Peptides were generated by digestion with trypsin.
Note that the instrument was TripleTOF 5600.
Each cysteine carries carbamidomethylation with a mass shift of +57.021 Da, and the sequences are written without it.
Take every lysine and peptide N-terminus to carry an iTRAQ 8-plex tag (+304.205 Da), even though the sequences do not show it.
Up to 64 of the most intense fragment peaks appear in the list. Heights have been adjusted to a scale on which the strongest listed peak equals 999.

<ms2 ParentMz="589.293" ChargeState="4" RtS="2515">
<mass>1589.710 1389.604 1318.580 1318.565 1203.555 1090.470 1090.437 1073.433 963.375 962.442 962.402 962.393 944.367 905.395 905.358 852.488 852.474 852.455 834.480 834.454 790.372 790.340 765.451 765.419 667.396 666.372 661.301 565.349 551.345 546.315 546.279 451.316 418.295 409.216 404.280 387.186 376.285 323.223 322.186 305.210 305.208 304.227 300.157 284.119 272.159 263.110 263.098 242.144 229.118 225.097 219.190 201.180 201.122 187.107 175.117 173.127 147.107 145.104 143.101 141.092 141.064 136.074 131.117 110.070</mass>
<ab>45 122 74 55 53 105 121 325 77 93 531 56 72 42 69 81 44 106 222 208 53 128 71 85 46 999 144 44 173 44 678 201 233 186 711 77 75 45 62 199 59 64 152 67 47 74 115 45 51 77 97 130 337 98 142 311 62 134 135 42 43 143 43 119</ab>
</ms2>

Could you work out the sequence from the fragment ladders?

For the precursor at m/z 589.293 in charge state 4+, the neutral mass is 2353.143 Da.

Here is the y series, read from the C-terminus and starting from water plus a proton (19.018):
y1 175.117: +156.099 = R
y2 322.186: +147.069 = F
y3 409.216: +87.030 = S
y4 546.279: +137.063 = H
y5 661.301: +115.022 = D
y6 790.340: +129.039 = E
y7 905.358: +115.018 = D
y8 962.393: +57.035 = G
y9 1090.470: +128.077 = Q
y10 1203.555: +113.085 = L/I
y11 1318.565: +115.010 = D
y12 1389.604: +71.039 = A
y14 1589.710: +200.106 = possibly L/I + S, or T + V
What is left from the last y ion to MH+: 764.44 = a gap of unknown composition

Start at 1.007 (a proton) and follow the b series from the N-terminus:
b1 404.280: +403.273 = V with the terminal +304.21
b2 551.345: +147.065 = F
b3 666.372: +115.027 = D
b4 765.451: +99.079 = V
b5 852.474: +87.023 = S

Between the cleavages of b 852.474 and y 1389.604, by the precursor mass: 113.08 = L/I

matched_peptide = VFDVSLADLQGDEDHSFR; calculated_mass = 2353.149 Da. The mass differences alone cannot distinguish L from I.

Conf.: 99%
Matched peaks: H immonium (110.070); int SL-CO (173.127); y1+ (175.117); int VS (187.107); int SL (201.122); int HS (225.097); int DL (229.118); int SLA (272.159); whole tag (305.210); y2+ (322.186); a1+ (376.285); int SLAD (387.186); b1+ (404.280); y3+ (409.216); y4+ (546.279); b2+ (551.345); y5+ (661.301); b3+ (666.372); b4+ (765.451); y6+ (790.340); b5-H2O+ (834.454); b5+ (852.474); y7+ (905.358); y8-H2O+ (944.367); y8+ (962.393); y9-NH3+ (1073.433); y9+ (1090.470); y10+ (1203.555); y11+ (1318.565); y12+ (1389.604); y14+ (1589.710)